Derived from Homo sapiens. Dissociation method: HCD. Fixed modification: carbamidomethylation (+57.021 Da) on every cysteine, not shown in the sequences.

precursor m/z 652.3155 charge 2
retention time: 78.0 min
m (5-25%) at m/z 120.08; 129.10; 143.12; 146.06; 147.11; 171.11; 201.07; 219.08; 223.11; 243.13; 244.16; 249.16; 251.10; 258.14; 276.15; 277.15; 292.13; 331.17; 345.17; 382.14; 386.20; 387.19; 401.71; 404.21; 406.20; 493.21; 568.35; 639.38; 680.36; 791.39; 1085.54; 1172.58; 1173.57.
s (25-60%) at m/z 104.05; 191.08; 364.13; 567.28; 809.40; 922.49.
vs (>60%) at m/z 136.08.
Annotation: 104.05 -> Imm-M; 129.10 -> y1-H2O; 136.08 -> Imm-Y; 147.11 -> y1; 191.08 -> a2; 201.07 -> b2-H2O; 219.08 -> b2; 223.11 -> int. SY-CO; 243.13 -> int. LE; 249.16 -> int. YL-CO; 251.10 -> int. SY; 258.14 -> y2-H2O; 276.15 -> y2; 277.15 -> int. YL; 292.13 -> int. YQ; 364.13 -> b3-H2O; 382.14 -> b3; 386.20 -> y3-H2O; 387.19 -> y3-NH3; 404.21 -> y3; 406.20 -> int. YLE; 567.28 -> y4; 680.36 -> y5; 791.39 -> y6-H2O; 809.40 -> y6; 922.49 -> y7; 1085.54 -> y8; 1172.58 -> y9
Sequence: MSYLEIYQEK
Assignment confidence: high, 99%
Mods: none; Molecular formula: C59H90N12O19S; Intensity explained: 85%